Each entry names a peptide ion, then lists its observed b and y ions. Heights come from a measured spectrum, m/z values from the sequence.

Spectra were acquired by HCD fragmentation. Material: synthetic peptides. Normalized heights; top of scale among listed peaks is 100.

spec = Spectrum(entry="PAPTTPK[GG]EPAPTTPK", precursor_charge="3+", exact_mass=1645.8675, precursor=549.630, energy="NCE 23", peakList=[(169.097, 34, "b2"), (244.166, 6, "y2"), (272.160, 3, "y5++"), (345.213, 2, "y3"), (356.205, 40, "y7++"), (367.198, 6, "b4"), (404.222, 3, "b7++"), (420.727, 2, "y8++"), (468.245, 38, "b5"), (468.743, 22, "b8++"), (517.269, 2, "b9++"), (541.796, 1, "y9++"), (543.314, 27, "y5"), (552.788, 6, "b10++"), (565.298, 2, "b6"), (590.322, 47, "y10++"), (614.351, 4, "y6"), (640.846, 4, "y11++"), (691.370, 2, "y12++"), (702.362, 2, "b13++"), (711.404, 100, "y7"), (739.896, 98, "y13++"), (775.415, 9, "y14++"), (807.436, 4, "b7"), (840.446, 19, "y8"), (936.479, 19, "b8"), (1104.568, 1, "b10")])

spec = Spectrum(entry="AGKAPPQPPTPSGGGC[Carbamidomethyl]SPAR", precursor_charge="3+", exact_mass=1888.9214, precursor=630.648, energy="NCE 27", peakList=[(257.161, 2, "b3"), (325.685, 6, "b7++"), (328.198, 9, "b4"), (374.211, 3, "b8++"), (422.737, 1, "b9++"), (425.251, 2, "b5"), (473.214, 28, "y10++"), (522.303, 2, "b6"), (572.264, 2, "y12++"), (620.791, 100, "y13++"), (650.362, 47, "b7"), (704.314, 2, "y7"), (761.336, 6, "y8"), (781.873, 10, "y16++"), (817.391, 2, "y17++"), (848.368, 5, "y9"), (945.421, 19, "y10"), (1046.468, 2, "y11"), (1143.521, 6, "y12"), (1240.574, 3, "y13")])

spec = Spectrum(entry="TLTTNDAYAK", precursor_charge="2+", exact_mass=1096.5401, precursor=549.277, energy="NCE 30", peakList=[(147.113, 16, "y1"), (215.139, 37, "b2"), (218.150, 7, "y2"), (316.187, 4, "b3"), (381.213, 8, "y3"), (391.688, 2, "y7++"), (442.211, 3, "y8++"), (452.250, 8, "y4"), (531.277, 5, "b5"), (567.277, 5, "y5"), (681.320, 14, "y6"), (782.368, 25, "y7"), (883.416, 100, "y8"), (996.500, 3, "y9")])

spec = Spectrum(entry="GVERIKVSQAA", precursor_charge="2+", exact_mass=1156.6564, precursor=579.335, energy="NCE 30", peakList=[(157.097, 21, "b2"), (161.092, 19, "y2"), (289.151, 19, "y3"), (376.183, 33, "y4"), (391.748, 10, "b7++"), (435.264, 7, "b8++"), (436.769, 11, "y8++"), (442.241, 25, "b4"), (475.251, 10, "y5"), (499.293, 44, "b9++"), (501.291, 6, "y9++"), (534.812, 100, "b10++"), (555.325, 55, "b5"), (603.346, 9, "y6"), (683.420, 54, "b6"), (782.488, 88, "b7"), (869.520, 23, "b8"), (997.579, 13, "b9"), (1001.574, 8, "y9")])